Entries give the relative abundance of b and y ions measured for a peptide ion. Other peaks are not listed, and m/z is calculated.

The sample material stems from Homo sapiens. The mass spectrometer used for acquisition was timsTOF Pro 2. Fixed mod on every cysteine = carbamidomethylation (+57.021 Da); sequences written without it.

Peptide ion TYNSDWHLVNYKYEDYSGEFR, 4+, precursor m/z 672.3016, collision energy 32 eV
322.187 | 0.97 <y2> / 451.230 | 0.21 <y3> / 595.283 | 0.39 <y5> / 758.347 | 0.92 <y6>
873.374 | 0.16 <y7> / 891.920 | 0.36 <y14++> / 960.450 | 1.00 <y15++> / 1002.416 | 0.43 <y8>
1165.480 | 0.16 <y9> / 1456.638 | 0.38 <y11> / 1570.681 | 0.18 <y12>

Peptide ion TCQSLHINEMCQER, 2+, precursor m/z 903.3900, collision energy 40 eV
262.086 | 0.77 <b2> / 390.144 | 0.37 <b3> / 432.220 | 0.29 <y3> / 477.176 | 0.85 <b4>
592.251 | 0.36 <y4> / 723.291 | 0.35 <y5> / 727.319 | 1.00 <b6> / 840.403 | 0.23 <b7>
852.334 | 0.29 <y6> / 954.446 | 0.28 <b8> / 966.377 | 0.61 <y7> / 1079.461 | 0.75 <y8>
1083.489 | 0.80 <b9> / 1216.520 | 0.79 <y9> / 1329.604 | 0.13 <y10> / 1416.636 | 0.27 <y11>
1502.619 | 0.13 <b12>

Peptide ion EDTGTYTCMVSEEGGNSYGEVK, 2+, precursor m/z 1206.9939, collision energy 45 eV
432.245 | 0.16 <y4> / 504.194 | 0.61 <b5> / 595.309 | 0.69 <y5> / 667.257 | 0.30 <b6>
682.341 | 0.15 <y6> / 768.305 | 1.00 <b7> / 796.384 | 0.37 <y7> / 853.405 | 0.40 <y8>
910.427 | 0.15 <y9> / 1039.469 | 0.61 <y10> / 1158.444 | 0.15 <b10> / 1245.476 | 0.18 <b11>
1255.544 | 0.85 <y12> / 1354.612 | 0.21 <y13> / 1485.653 | 0.31 <y14> / 1503.561 | 0.16 <b13>
1560.583 | 0.45 <b14>

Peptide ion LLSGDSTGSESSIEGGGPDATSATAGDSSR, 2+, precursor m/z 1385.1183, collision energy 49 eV
349.183 | 0.94 <y3> / 521.231 | 1.00 <y5> / 693.316 | 0.79 <y7> / 1234.580 | 0.19 <b13>
1292.571 | 0.42 <y14> / 1363.622 | 0.21 <b14> / 1406.614 | 0.66 <y16> / 1420.644 | 0.19 <b15>
1535.657 | 0.21 <y17>

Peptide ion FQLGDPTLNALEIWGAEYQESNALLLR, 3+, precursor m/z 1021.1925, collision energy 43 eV
276.134 | 0.18 <b2> / 288.203 | 0.29 <y2> / 389.218 | 0.29 <b3> / 401.287 | 0.28 <y3>
446.240 | 0.38 <b4> / 514.371 | 0.17 <y4> / 522.296 | 1.00 <y9++> / 561.267 | 0.44 <b5>
585.408 | 0.18 <y5> / 603.828 | 0.27 <y10++> / 699.451 | 0.37 <y6> / 732.378 | 0.50 <y13++>
786.483 | 0.08 <y7> / 825.418 | 0.38 <y14++> / 872.451 | 0.51 <b8> / 915.526 | 0.39 <y8>
946.481 | 0.39 <y16++> / 986.494 | 0.09 <b9> / 1043.584 | 0.44 <y9> / 1057.531 | 0.16 <b10>
1095.563 | 0.21 <y19++> / 1170.615 | 0.38 <b11> / 1206.648 | 0.42 <y10> / 1251.155 | 0.39 <y22++>
1299.658 | 0.37 <b12> / 1308.669 | 0.21 <y23++> / 1335.690 | 0.15 <y11> / 1337.180 | 0.51 <y24++>
1406.727 | 0.20 <y12> / 1412.742 | 0.18 <b13> / 1463.749 | 0.35 <y13> / 1649.828 | 0.08 <y14>

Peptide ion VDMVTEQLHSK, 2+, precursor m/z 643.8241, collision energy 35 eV
215.103 | 1.00 <b2> / 234.145 | 0.56 <y2> / 346.143 | 0.76 <b3> / 371.204 | 0.13 <y3>
484.288 | 0.63 <y4> / 741.389 | 0.40 <y6> / 842.437 | 0.83 <y7> / 941.505 | 0.40 <y8>
1072.546 | 0.44 <y9>

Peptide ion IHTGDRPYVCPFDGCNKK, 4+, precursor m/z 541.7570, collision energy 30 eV
251.150 | 0.28 <b2> / 340.677 | 0.54 <b6++> / 352.198 | 0.30 <b3> / 389.251 | 0.18 <y3>
470.735 | 0.47 <b8++> / 520.270 | 1.00 <b9++> / 524.246 | 0.12 <b5> / 600.285 | 0.49 <b10++>
606.303 | 0.10 <y5> / 721.330 | 0.37 <y6> / 722.346 | 0.09 <b12++> / 940.464 | 0.10 <b8>
965.451 | 0.50 <y8>

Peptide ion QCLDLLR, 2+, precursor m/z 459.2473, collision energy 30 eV
288.203 | 0.23 <y2> / 401.287 | 1.00 <y3> / 516.314 | 0.54 <y4> / 517.208 | 0.05 <b4>
629.398 | 0.41 <y5> / 743.376 | 0.27 <b6> / 789.429 | 0.35 <y6>

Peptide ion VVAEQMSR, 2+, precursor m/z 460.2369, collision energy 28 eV
270.181 | 0.66 <b3> / 393.191 | 0.27 <y3> / 399.224 | 0.21 <b4> / 521.250 | 1.00 <y4>
650.293 | 0.18 <y5> / 721.330 | 0.55 <y6> / 820.398 | 0.44 <y7>

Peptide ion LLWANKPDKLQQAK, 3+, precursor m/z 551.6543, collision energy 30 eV
413.255 | 0.08 <b3> / 464.267 | 0.24 <y8++> / 474.267 | 0.08 <y4> / 528.314 | 1.00 <y9++>
585.336 | 0.78 <y10++> / 587.351 | 0.18 <y5> / 620.854 | 0.53 <y11++> / 713.894 | 0.44 <y12++>
715.446 | 0.52 <y6> / 770.436 | 0.10 <y13++> / 830.473 | 0.21 <y7> / 927.526 | 0.62 <y8>
1055.621 | 0.11 <y9> / 1169.664 | 0.10 <y10>